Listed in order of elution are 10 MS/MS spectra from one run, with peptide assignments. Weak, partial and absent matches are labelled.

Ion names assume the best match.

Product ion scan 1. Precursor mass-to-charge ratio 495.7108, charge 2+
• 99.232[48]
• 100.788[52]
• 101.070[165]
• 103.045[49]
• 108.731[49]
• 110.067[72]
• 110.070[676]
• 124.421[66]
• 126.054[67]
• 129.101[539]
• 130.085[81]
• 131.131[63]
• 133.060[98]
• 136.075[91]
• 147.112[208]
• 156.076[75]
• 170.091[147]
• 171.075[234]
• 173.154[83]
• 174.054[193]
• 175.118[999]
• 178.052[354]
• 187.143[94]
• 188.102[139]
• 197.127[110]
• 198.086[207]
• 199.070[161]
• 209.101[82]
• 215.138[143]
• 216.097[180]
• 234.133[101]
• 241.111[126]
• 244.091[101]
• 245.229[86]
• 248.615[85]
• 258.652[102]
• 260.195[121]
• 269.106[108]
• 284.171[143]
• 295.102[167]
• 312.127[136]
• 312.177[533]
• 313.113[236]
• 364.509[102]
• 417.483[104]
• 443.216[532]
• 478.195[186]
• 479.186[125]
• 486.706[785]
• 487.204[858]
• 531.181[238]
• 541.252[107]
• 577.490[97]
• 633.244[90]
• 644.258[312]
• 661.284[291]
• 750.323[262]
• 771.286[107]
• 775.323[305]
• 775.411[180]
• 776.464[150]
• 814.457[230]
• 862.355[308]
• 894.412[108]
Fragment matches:
175.12	y1
312.18	y2
443.22	y3
661.28	y4
775.32	y5
862.36	y6
216.10	b2
644.26	y4-NH3
198.09	b2-H2O
199.07	b2-NH3
312.13	b3-H2O
313.11	b3-NH3
531.18	b4-NH3
101.07	a1
188.10	a2
486.71	p-H2O++
241.11	MH-CO internal
269.11	MH internal
110.07	immonium H
487.20	p-H2O++ iso1
Candidates, best first:
1) QSNW[Dioxidation]MHR (confidence 0.90)
Modifications: dioxidation on W4
Error: -6.8 ppm

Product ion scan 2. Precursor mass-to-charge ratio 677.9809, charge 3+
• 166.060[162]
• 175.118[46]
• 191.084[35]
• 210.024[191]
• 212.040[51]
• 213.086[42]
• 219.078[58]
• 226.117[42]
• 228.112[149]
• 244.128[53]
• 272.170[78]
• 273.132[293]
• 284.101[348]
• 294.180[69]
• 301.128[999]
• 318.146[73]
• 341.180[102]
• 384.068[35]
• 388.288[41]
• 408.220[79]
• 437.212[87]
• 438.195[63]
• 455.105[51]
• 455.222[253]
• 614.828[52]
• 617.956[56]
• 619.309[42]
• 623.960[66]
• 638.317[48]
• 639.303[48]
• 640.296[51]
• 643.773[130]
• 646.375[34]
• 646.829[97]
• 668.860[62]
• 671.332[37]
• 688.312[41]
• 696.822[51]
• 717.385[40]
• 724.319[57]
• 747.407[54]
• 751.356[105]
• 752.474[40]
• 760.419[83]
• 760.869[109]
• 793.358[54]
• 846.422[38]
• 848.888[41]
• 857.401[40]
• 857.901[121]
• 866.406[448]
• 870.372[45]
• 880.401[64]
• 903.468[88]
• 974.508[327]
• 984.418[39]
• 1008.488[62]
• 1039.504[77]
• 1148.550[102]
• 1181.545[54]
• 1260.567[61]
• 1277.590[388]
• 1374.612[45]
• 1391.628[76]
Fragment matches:
294.18	y2
408.22	y3
751.36	y6
880.40	y7
1008.49	y8
1277.59	y11
639.30	y11++
1391.63	y12
866.41	y15++
301.13	b2
1260.57	y11-NH3
1374.61	y12-NH3
857.40	y15-H2O++
857.90	y15-NH3++
273.13	a2
213.09	PD internal
244.13	DK internal
341.18	PDK internal
455.22	PDKN internal
Candidates, best first:
1) YHPDKNPGDKEAE[Methyl]ENFK (confidence 0.45)
2) YHPDKNPGDKEAEE[Methyl]NFK (confidence 0.45)
Too few site-determining ions to place the modification firmly.

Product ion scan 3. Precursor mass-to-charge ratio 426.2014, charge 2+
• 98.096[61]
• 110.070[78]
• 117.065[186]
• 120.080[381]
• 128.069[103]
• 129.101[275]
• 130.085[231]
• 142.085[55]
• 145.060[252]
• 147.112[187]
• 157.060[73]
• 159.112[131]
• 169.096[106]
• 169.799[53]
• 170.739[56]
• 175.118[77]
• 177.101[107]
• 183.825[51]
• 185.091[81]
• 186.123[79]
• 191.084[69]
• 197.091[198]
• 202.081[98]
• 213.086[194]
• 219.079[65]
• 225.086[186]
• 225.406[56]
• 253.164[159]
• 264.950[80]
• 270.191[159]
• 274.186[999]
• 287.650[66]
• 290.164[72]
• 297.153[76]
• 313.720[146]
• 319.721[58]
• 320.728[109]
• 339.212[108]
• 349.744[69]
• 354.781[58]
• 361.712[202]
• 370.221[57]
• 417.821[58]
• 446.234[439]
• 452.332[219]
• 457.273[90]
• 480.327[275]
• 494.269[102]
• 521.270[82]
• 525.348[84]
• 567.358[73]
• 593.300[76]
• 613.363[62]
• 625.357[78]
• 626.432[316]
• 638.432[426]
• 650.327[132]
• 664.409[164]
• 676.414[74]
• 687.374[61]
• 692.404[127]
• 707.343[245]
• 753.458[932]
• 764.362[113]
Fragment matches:
274.19	y2
446.23	y4
593.30	y5
297.15	y5++
650.33	y6
707.34	y7
764.36	y8
145.06	b2
202.08	b3
186.12	y1-NH3
117.07	a2
120.08	immonium F
Candidates, best first:
1) SGGGFGDAR[Dimethyl] (confidence 0.85)
Modifications: dimethylation on R9
Error: -6.0 ppm

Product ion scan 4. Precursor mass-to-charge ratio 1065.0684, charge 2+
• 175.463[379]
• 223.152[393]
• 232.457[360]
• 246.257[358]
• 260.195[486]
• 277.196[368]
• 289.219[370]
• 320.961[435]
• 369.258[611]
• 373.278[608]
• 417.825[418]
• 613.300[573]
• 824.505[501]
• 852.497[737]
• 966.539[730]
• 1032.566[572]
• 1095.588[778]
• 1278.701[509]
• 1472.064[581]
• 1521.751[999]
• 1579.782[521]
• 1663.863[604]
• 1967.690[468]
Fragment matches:
260.20	y2
373.28	y3
369.26	b3
852.50	b7
966.54	b8
1095.59	b9
613.30	b10-NH3++
1521.75	b13-CH4SO
824.51	a7
1032.57	p-CH4SO++
Candidates, best first:
1) RVLNQQLNEM[Oxidation]VEDGILIK via the M+1 peak (confidence 0.90)
Modifications: oxidation on M10

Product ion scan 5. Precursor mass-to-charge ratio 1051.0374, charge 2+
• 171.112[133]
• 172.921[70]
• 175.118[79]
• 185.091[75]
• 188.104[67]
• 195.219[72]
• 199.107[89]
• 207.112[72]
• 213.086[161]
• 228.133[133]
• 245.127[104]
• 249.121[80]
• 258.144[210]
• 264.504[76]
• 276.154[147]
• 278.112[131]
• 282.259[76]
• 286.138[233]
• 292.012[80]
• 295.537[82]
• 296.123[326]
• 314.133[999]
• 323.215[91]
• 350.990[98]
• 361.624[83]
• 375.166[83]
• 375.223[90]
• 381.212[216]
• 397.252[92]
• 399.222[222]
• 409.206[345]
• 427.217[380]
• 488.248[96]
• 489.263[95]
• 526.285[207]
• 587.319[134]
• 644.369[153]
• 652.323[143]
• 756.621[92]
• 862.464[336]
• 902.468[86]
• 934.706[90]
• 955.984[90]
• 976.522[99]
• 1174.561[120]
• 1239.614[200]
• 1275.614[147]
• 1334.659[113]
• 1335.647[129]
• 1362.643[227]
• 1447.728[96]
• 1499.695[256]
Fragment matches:
276.15	y2
375.22	y3
489.26	y4
652.32	y5
862.46	y7
1334.66	y11
1447.73	y12
213.09	b2
314.13	b3
427.22	b4
526.29	b5
1239.61	b11
258.14	y2-H2O
296.12	b3-H2O
409.21	b4-H2O
185.09	a2
286.14	a3
399.22	a4
228.13	VQ internal
278.11	YN internal
488.25	PIYN internal
587.32	PIYNV internal
Candidates, best first:
1) [Delta:H(2)C(2)]-EGTIVQIDKNDPIYNVEK (confidence 0.90)
Modifications: an acetaldehyde adduct on the N-terminus
Error: -6.5 ppm

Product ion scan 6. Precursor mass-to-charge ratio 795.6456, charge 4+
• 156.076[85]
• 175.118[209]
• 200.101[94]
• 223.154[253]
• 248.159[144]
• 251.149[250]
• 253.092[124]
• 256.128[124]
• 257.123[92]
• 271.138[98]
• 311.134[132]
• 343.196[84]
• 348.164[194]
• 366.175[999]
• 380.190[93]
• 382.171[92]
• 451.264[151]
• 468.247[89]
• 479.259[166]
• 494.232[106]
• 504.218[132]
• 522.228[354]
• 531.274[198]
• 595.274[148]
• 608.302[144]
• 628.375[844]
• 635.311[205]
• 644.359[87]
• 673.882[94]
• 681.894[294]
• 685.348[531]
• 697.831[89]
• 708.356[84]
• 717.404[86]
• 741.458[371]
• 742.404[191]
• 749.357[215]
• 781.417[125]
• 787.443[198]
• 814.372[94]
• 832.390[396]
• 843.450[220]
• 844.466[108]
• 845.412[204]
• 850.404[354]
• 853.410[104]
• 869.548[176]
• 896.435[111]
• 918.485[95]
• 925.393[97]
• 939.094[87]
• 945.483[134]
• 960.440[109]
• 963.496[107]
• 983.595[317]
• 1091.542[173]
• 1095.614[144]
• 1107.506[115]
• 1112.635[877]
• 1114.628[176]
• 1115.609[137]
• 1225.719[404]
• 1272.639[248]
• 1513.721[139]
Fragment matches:
248.16	y2
595.27	y5
708.36	y6
845.41	y7
960.44	y8
1107.51	y9
853.41	y14++
256.13	b2
522.23	b4
635.31	b5
749.36	b6
850.40	b7
1091.54	b9
531.27	y5-CH4SO
644.36	y6-CH4SO
781.42	y7-CH4SO
1513.72	y13-CH4SO
504.22	b4-H2O
366.18	b6-H2O++
832.39	b7-H2O
494.23	a4
271.14	QAA internal
343.20	TLQ internal
380.19	EHL internal
Candidates, best first:
1) [Acetyl]-VNEHLNTLQQAAIKNENLFDHLM[Oxidation]EATK (confidence 0.85)
Modifications: acetylation on the N-terminus and oxidation on M23
Error: -5.8 ppm

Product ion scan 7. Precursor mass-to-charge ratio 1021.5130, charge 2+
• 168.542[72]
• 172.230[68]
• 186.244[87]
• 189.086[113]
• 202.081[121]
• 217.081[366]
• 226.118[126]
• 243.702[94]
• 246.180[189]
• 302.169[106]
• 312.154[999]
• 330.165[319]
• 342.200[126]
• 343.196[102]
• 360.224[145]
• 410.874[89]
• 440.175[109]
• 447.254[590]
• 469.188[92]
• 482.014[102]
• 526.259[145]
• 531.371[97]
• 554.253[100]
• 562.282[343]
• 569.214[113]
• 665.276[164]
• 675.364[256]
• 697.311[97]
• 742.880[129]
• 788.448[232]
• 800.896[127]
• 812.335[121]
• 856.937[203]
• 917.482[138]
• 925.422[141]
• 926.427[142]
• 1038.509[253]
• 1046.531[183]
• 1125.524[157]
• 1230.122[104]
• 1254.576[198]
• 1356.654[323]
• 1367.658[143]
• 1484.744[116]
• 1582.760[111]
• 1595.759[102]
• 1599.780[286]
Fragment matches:
246.18	y2
360.22	y3
447.25	y4
562.28	y5
675.36	y6
788.45	y7
917.48	y8
1046.53	y9
1356.65	y12
1484.74	y13
742.88	y13++
1599.78	y14
856.94	y15++
217.08	b2
330.17	b3
1125.52	b10
1254.58	b11
1367.66	b12
1595.76	b14
343.20	y3-NH3
1582.76	y14-NH3
312.15	b3-H2O
189.09	a2
302.17	a3
202.08	SN internal
226.12	KD[Dehydrated] internal
342.20	IID internal
440.18	D[Dehydrated]NVE internal
Candidates, best first:
1) DTIIDKD[Dehydrated]NVEEIIDSNVK (confidence 0.85)
Modifications: dehydration on D7
Error: -4.9 ppm

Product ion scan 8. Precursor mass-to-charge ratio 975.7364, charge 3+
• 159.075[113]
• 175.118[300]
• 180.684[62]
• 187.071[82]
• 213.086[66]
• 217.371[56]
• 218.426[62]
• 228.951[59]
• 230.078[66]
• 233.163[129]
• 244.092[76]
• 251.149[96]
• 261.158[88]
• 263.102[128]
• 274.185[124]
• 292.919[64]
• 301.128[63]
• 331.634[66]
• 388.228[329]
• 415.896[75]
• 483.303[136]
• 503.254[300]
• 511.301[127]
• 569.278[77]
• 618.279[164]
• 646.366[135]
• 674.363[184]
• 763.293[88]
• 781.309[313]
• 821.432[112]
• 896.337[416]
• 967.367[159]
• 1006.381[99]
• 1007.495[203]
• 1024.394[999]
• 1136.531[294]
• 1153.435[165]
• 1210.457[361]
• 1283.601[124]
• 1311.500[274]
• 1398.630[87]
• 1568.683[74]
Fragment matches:
175.12	y1
274.19	y2
388.23	y3
503.25	y4
618.28	y5
781.31	y6
896.34	y7
967.37	y8
1024.39	y9
1153.44	y10
1210.46	y11
1311.50	y12
261.16	b2
511.30	b4
674.36	b5
821.43	b6
1007.50	b8
1136.53	b9
1283.60	b10
1398.63	b11
301.13	y5-NH3++
763.29	y6-H2O
1006.38	y9-H2O
233.16	a2
483.30	a4
646.37	a5
159.08	TG internal
187.07	GE internal
230.08	DN internal
244.09	GEG internal
251.15	LH internal
263.10	FD internal
Candidates, best first:
1) FLLHYFGEEFDSETGEGADM[Dioxidation]DDNVR (confidence 0.90)
Modifications: dioxidation on M20
Error: -7.1 ppm

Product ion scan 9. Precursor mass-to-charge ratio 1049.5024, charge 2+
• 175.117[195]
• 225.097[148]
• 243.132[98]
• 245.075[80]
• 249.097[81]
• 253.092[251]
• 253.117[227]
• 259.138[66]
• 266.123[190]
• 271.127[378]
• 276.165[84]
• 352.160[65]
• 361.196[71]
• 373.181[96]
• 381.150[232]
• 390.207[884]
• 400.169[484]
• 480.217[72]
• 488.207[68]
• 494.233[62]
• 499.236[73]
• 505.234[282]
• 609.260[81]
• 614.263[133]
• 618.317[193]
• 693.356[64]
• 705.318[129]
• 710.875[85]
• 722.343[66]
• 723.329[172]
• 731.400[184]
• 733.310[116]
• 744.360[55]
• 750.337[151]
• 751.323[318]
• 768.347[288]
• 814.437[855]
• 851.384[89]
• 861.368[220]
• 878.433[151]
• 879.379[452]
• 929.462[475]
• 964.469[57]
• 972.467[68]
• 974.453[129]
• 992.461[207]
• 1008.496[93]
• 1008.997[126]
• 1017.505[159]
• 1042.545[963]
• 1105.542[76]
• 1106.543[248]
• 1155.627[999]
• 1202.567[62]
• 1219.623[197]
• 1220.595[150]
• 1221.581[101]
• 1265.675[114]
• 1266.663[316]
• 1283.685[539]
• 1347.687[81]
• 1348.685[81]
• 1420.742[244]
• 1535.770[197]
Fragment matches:
175.12	y1
276.17	y2
390.21	y3
505.23	y4
618.32	y5
731.40	y6
878.43	y7
1106.54	y9
1219.62	y10
1347.69	y11
271.13	b2
400.17	b3
499.24	b4
614.26	b5
751.32	b6
879.38	b7
992.46	b8
1105.54	b9
259.14	y2-NH3
373.18	y3-NH3
488.21	y4-NH3
814.44	y7-CH4SO
929.46	y8-CH4SO
1042.55	y9-CH4SO
1155.63	y10-CH4SO
1283.69	y11-CH4SO
1420.74	y12-CH4SO
1535.77	y13-CH4SO
253.12	b2-H2O
733.31	b6-H2O
861.37	b7-H2O
974.45	b8-H2O
1202.57	b10-H2O
243.13	a2
723.33	a6
851.38	a7
964.47	a8
1017.51	p-CH4SO++
225.10	DH-CO internal
245.08	DE internal
253.09	DH internal
266.12	HQ internal
352.16	VDH internal
381.15	DHQ internal
480.22	VDHQ internal
494.23	DHQI internal
1348.69	y11 iso1
Candidates, best first:
1) [Acetyl]-LDEVDHQILDM[Oxidation]LIDNTR (confidence 0.90)
Modifications: acetylation on the N-terminus and oxidation on M11
Error: -6.9 ppm

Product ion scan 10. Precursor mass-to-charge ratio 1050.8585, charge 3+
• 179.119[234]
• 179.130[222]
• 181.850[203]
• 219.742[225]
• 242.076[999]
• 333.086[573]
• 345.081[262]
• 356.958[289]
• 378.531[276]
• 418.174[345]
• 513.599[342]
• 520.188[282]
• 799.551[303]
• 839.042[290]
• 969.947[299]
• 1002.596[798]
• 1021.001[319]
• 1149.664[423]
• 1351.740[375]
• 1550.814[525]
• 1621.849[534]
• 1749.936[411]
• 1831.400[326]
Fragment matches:
1002.60	y8
1149.66	y9
1550.81	y13
1621.85	y14
1749.94	y15
333.09	b3
418.17	C[Carbamidomethyl]GIS internal
Candidates, best first:
1) DC[Carbamidomethyl]GISINN[Deamidated]GIDQLKAEASNFPLEVLYLR (confidence 0.45)
2) DC[Carbamidomethyl]GISIN[Deamidated]NGIDQLKAEASNFPLEVLYLR (confidence 0.10)

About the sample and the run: The sample is from Flavobacterium johnsoniae UW101. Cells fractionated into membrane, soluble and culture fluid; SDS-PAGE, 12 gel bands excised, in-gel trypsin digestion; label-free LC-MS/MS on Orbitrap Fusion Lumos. The proteins underwent trypsin digestion. Spectra from Orbitrap Fusion Lumos.